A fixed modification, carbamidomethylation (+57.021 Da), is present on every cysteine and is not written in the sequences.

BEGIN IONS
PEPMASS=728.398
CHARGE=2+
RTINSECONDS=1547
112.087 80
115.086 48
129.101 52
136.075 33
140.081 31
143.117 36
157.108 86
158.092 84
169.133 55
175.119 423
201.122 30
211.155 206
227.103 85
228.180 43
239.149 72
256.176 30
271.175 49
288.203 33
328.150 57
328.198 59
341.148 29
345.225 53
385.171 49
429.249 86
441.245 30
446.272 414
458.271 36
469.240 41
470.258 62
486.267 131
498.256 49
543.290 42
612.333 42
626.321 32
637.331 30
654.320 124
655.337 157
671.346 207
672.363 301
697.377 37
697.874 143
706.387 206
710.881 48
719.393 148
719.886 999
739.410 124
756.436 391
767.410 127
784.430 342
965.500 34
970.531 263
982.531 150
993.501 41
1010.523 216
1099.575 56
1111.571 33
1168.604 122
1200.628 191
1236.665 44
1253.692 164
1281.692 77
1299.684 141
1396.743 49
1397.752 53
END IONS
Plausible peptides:
- RVTEGQIPETGLR (confidence 99%)
Mods: none
Chemical formula: C61H106N20O21
Calculated monoisotopic mass: 1454.7841 Da
Bonds covered: 12 of 12
Fragment matches: {"y1": 175.12, "y2": 288.20, "y3": 345.23, "y4": 446.27, "y6": 672.36, "y9": 970.53, "y10": 1099.58, "y11": 1200.63, "y12": 1299.68, "b2": 256.18, "b4": 486.27, "b5": 543.29, "b6": 671.35, "b7": 784.43, "b8²⁺": 441.25, "b9": 1010.52, "b10": 1111.57, "b11": 1168.60, "b12": 1281.69, "y1-H2O": 157.11, "y1-NH3": 158.09, "y2-NH3": 271.18, "y3-NH3": 328.20, "y4-NH3": 429.25, "y6-NH3": 655.34, "b2-NH3": 239.15, "b4-NH3": 469.24, "b6-NH3": 654.32, "b7-NH3": 767.41, "b9-NH3": 993.50, "a2": 228.18, "a4": 458.27, "a7": 756.44, "a9": 982.53, "a12": 1253.69, "p-H2O²⁺": 719.39, "p-NH3²⁺": 719.89, "internal VT": 201.12, "internal PE": 227.10, "internal PET": 328.15, "internal PETG": 385.17, "internal PETGL": 498.26, "imm. R-NH3": 112.09}

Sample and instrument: Conditions of this sample: run type: standard. These are HCD spectra. Origin: chemical peptide synthesis.